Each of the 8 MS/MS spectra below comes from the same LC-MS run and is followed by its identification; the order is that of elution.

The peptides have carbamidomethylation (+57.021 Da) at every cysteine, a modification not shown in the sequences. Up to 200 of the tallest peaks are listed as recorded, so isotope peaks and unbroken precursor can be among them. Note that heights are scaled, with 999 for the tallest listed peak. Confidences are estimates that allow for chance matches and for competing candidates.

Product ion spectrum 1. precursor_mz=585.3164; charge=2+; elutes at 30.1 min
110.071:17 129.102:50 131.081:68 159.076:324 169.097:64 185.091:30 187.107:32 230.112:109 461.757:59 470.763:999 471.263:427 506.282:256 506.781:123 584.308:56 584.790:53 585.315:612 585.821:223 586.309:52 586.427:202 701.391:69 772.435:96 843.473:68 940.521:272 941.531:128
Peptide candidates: {"SAAPAATEKAPR": "fairly confident, 90%"}
Assigned peaks:
a2 131.08
b2 159.08
int AP 169.10
b3 230.11
y9-H2O²⁺ 461.76
y9²⁺ 470.76
y9²⁺ 13C 471.26
y10²⁺ 506.28
y10²⁺ 13C 506.78
prec²⁺ 585.32
prec²⁺ 13C 585.82
y6 701.39
y7 772.44
y8 843.47
y9 940.52
y9 13C 941.53

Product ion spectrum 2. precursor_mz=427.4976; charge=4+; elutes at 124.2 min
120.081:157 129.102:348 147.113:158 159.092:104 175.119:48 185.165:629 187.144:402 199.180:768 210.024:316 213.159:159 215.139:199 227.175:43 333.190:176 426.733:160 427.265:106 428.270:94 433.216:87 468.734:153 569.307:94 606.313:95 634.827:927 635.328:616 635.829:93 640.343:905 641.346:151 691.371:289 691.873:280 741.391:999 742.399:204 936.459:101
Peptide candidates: {"VLIIGSGGREHALAWK": "fairly confident, 90%"}
Assigned peaks:
y1-H2O 129.10
y1 147.11
W immonium 159.09
a2 185.17
b2 213.16
y2 333.19
y11²⁺ 606.31
y12²⁺ 634.83
y12²⁺ 13C 635.33
y12²⁺ 13C2 635.83
y13²⁺ 691.37
y13²⁺ 13C 691.87

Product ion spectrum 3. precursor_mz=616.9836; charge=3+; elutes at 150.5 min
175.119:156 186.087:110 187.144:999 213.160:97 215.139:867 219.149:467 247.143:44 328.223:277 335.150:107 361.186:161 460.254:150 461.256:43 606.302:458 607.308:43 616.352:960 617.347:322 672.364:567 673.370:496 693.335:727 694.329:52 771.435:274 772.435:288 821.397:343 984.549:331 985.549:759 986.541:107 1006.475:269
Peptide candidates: {"TLIVVDAMGQQSGTICR": "confident, 99%"}
Assigned peaks:
y1 175.12
int GQ 186.09
a2 187.14
int IV 213.16
b2 215.14
b3 328.22
y2 335.15
y5 606.30
y5 13C 607.31
y6 693.34
y7 821.40
y9 1006.48

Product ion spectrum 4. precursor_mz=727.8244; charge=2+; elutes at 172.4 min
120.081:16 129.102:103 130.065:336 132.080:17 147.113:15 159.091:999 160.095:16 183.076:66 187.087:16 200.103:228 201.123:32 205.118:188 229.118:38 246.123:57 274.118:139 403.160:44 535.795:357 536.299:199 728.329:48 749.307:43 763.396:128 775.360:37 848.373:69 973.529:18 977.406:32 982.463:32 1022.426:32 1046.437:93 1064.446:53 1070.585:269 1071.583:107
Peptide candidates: {"AQYGAEEVESWVS": "confident, 99%"}
Assigned peaks:
W immonium 159.09
W immonium 13C 160.10
b2-NH3 183.08
b2 200.10
int EV-CO 201.12
y2 205.12
int EV 229.12
int SW-CO 246.12
int SW 274.12
b4-NH3 403.16
b7 749.31
b8 848.37
b9 977.41
b10-H2O 1046.44
b10 1064.45

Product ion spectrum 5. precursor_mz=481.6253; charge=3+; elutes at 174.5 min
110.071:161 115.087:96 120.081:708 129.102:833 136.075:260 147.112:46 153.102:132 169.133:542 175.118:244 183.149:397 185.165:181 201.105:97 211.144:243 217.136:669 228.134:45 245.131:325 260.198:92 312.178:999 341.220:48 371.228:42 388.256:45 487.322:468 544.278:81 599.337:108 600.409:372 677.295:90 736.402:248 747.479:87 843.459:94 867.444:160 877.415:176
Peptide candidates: {"LDKLEPFLVQLK": "confident, 99%"}
Assigned peaks:
F immonium 120.08
y1-H2O 129.10
y1 147.11
y2 260.20
int LVQ 341.22
y3-NH3 371.23
y3 388.26
y4 487.32
b5 599.34
y5 600.41
y6 747.48
b7 843.46

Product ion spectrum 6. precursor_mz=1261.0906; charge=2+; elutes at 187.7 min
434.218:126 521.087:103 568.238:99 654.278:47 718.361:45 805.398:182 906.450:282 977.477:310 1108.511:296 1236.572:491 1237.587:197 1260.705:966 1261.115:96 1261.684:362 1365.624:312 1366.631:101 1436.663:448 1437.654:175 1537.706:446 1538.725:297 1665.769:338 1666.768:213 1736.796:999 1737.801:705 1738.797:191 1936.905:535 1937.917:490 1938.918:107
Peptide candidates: {"NANDGISIAQTAEGAMATSGNIMQR": "confident, 99%"}
Assigned peaks:
y3 434.22
b6-NH3 568.24
b7-H2O 654.28
y6 718.36
y7 805.40
y8 906.45
y9 977.48
y10 1108.51
y12 1236.57
y13 1365.62
y13 13C 1366.63
y14 1436.66
y14 13C 1437.65
y15 1537.71
y16 1665.77
y16 13C 1666.77
y17 1736.80
y17 13C 1737.80
y17 13C2 1738.80
y19 1936.91
y19 13C 1937.92
y19 13C2 1938.92

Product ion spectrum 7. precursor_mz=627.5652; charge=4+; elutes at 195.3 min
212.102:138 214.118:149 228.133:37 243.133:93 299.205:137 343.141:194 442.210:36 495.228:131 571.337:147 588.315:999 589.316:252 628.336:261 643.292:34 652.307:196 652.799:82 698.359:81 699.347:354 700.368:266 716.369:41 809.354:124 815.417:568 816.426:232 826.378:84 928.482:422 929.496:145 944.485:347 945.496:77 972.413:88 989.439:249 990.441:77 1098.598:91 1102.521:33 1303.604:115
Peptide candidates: {"QGGAHEVFYISGGFLEVQPNMVK": "fairly confident, 90%"}
Assigned peaks:
int PN 212.10
int VQ 228.13
int LE 243.13
int PNM 343.14
int PNMV 442.21
b9²⁺ 495.23
y5 588.32
y5 13C 589.32
b13-H2O²⁺ 643.29
b13²⁺ 652.31
y6-NH3 699.35
y6 716.37
b8-NH3 809.35
b8 826.38
y8 944.49
y8 13C 945.50
b9-NH3 972.41
b9 989.44
b9 13C 990.44
b10 1102.52
b13 1303.60

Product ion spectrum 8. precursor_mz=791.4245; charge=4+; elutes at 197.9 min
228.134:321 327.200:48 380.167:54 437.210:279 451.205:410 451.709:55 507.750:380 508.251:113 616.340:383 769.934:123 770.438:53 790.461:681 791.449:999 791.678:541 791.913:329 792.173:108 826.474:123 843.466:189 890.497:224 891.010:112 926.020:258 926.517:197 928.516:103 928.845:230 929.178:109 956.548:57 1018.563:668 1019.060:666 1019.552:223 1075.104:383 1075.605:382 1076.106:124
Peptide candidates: {"GGQHPTWHLLGQAQLAQLRPGAWLVNASR": "fairly confident, 90%"}
Assigned peaks:
int LVN 327.20
b4 380.17
b8²⁺ 451.21
b8²⁺ 13C 451.71
b9²⁺ 507.75
b9²⁺ 13C 508.25
y14²⁺ 769.93
y14²⁺ 13C 770.44
y15²⁺ 826.47
y16²⁺ 890.50
y17²⁺ 926.02
y17²⁺ 13C 926.52
y25³⁺ 928.52
y25³⁺ 13C 928.85
y25³⁺ 13C2 929.18
y19²⁺ 1018.56
y19²⁺ 13C 1019.06
y19²⁺ 13C2 1019.55
y20²⁺ 1075.10
y20²⁺ 13C 1075.61
y20²⁺ 13C2 1076.11

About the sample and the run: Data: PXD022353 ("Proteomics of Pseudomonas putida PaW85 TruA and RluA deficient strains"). The sample is from Pseudomonas putida KT2440. The protease here was trypsin. The spectra were recorded on LTQ Orbitrap XL.